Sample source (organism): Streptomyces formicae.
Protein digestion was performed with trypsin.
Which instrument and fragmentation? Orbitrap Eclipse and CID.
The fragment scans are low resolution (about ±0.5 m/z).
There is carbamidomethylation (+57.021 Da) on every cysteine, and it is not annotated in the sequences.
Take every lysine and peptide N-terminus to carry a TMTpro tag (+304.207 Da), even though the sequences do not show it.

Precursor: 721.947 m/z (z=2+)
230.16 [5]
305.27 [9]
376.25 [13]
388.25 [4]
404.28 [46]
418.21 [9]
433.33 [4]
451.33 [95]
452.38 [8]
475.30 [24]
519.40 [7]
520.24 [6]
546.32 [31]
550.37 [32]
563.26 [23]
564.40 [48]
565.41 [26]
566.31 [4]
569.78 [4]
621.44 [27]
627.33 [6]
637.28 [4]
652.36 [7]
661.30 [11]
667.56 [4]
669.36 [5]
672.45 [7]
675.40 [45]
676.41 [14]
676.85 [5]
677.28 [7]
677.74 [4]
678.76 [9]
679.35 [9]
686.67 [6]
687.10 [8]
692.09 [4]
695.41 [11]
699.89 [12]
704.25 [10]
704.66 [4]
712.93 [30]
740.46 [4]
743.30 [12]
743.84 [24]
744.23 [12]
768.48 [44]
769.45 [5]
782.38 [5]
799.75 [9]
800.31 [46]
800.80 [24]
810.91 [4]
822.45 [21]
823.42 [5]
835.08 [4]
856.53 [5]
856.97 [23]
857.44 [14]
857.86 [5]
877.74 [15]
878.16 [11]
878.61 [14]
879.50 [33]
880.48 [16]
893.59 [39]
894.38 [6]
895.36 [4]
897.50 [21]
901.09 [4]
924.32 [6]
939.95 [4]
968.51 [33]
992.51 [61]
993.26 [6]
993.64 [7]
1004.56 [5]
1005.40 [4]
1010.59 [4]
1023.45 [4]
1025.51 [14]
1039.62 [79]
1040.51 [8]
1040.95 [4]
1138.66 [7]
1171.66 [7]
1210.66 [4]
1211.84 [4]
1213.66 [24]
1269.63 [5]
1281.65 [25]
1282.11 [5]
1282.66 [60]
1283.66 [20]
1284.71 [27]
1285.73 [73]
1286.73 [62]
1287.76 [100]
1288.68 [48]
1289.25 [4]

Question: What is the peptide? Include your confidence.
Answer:
#1 VAAEFAVK, probability 99%

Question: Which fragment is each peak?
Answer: 451.33 -> y(1); 1039.62 -> y(7); 992.51 -> b(7); 404.28 -> b(1); 675.40 -> b(4); 768.48 -> y(4); 893.59 -> b(6); 968.51 -> y(6); 550.37 -> y(2); 546.32 -> b(3); 712.93 -> prec-H2O²⁺; 621.44 -> y(3); 475.30 -> b(2); 822.45 -> b(5); 897.50 -> y(5); 676.41 -> b(4) 13C; 376.25 -> a(1); 452.38 -> y(1) 13C; 1040.51 -> y(7) 13C; 769.45 -> y(4) 13C; 823.42 -> b(5) 13C; 433.33 -> y(1)-H2O

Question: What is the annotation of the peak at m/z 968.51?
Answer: The ion at m/z 968.51 is y(6), corresponding to the last 6 residues (AEFAVK), charge 1+.

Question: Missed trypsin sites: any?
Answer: Zero missed sites.